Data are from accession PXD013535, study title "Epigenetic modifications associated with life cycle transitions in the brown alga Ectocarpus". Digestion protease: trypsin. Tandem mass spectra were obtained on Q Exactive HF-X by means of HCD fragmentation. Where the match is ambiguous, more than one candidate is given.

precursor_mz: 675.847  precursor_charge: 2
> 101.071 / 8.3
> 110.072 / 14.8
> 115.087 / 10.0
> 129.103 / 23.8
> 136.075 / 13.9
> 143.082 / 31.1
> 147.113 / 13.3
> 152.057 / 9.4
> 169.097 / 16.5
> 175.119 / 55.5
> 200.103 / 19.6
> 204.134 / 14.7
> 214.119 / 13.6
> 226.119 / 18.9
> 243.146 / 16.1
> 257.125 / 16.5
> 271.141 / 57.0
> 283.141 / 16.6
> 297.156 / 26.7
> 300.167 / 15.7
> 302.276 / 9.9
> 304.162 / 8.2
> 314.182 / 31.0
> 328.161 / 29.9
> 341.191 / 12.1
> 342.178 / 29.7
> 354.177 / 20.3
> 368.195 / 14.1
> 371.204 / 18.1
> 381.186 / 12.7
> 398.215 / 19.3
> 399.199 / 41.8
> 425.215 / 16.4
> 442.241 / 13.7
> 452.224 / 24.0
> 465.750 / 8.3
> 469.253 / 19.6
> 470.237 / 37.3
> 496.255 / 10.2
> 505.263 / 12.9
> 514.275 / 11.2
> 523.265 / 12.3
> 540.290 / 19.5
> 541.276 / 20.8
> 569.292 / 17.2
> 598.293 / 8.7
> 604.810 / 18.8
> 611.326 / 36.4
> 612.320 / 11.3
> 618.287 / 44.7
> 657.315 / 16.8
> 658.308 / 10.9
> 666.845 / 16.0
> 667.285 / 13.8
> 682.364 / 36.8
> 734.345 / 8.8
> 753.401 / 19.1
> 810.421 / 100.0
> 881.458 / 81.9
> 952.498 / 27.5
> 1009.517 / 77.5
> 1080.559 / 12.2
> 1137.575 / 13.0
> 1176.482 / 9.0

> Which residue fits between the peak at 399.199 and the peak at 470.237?
The observed gap, 71.038, agrees with the residue mass of alanine (A), 71.037.

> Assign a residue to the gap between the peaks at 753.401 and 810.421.
They sit 57.020 apart, and that matches glycine (G) (residue mass 57.021).

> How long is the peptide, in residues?
It has 16 residues.

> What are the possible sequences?
VGGGGAAAGGLGFFGR
How sure: 99%

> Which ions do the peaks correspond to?
115.09 -> int(AA-CO) | 129.10 -> a2 | 143.08 -> int(AA) | 175.12 -> y1 | 200.10 -> int(GAA) | 214.12 -> b3 | 243.15 -> a4 | 257.13 -> int(GGAA) | 271.14 -> b4 | 300.17 -> a5 | 328.16 -> b5 | 371.20 -> a6 | 381.19 -> b6-H2O | 399.20 -> b6 | 442.24 -> a7 | 452.22 -> b7-H2O | 470.24 -> b7 | 523.27 -> b8-H2O | 541.28 -> b8 | 569.29 -> y13++ | 598.29 -> b9 | 666.85 -> precursor-H2O++ | 753.40 -> y7 | 810.42 -> y8 | 881.46 -> y9 | 952.50 -> y10 | 1080.56 -> y12 | 1137.58 -> y13